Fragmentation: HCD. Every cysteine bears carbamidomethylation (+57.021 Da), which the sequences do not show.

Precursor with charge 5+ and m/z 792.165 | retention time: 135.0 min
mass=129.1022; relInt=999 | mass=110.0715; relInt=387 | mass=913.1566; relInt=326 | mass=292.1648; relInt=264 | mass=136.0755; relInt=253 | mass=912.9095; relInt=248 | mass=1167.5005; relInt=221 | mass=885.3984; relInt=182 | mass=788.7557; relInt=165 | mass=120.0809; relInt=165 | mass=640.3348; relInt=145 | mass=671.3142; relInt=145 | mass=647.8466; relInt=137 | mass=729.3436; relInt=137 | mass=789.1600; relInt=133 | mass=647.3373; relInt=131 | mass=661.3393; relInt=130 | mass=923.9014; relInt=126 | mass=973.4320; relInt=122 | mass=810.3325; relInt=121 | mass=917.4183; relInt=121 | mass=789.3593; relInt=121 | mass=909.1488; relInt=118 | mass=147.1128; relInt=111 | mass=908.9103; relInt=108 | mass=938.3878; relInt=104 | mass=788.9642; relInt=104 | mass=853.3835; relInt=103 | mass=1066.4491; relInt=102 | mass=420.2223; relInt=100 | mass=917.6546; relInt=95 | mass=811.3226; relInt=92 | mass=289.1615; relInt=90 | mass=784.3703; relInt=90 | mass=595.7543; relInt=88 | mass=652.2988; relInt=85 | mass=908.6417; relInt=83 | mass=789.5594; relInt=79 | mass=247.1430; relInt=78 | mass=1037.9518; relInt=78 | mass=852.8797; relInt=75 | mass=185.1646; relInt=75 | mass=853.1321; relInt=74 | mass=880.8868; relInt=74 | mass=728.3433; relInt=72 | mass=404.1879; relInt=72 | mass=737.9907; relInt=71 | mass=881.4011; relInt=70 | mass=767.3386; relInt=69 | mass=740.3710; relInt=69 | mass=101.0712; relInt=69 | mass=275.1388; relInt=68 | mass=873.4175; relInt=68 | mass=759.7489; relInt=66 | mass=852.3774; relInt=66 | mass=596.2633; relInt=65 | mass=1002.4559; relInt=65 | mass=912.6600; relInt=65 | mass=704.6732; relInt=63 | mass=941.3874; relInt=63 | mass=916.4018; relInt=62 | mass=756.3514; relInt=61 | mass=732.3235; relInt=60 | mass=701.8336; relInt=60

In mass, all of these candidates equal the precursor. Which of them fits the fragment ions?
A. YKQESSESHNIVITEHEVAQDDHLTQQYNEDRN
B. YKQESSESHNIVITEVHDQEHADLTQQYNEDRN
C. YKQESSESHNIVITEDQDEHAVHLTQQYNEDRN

Candidate A. Compare the matched b and y ions: 20 for A, 16 for B and 16 for C.

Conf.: 99%
Peak assignments: 101.0712: imm Q; 110.0715: imm H; 136.0755: imm Y; 275.1388: b4²⁺; 289.1615: y2; 292.1648: b2; 404.1879: y3; 420.2223: b3; 595.7543: b10²⁺; 652.2988: b11²⁺; 671.3142: b17³⁺; 701.8336: b12²⁺; 737.9907: y18³⁺; 788.7557: parent-NH3⁵⁺; 810.3325: y6; 852.3774: b7; 873.4175: b15²⁺; 885.3984: y22³⁺; 923.9014: y15²⁺; 938.3878: y7; 973.4320: y16²⁺; 1037.9518: y17²⁺; 1066.4491: y8; 1167.5005: y9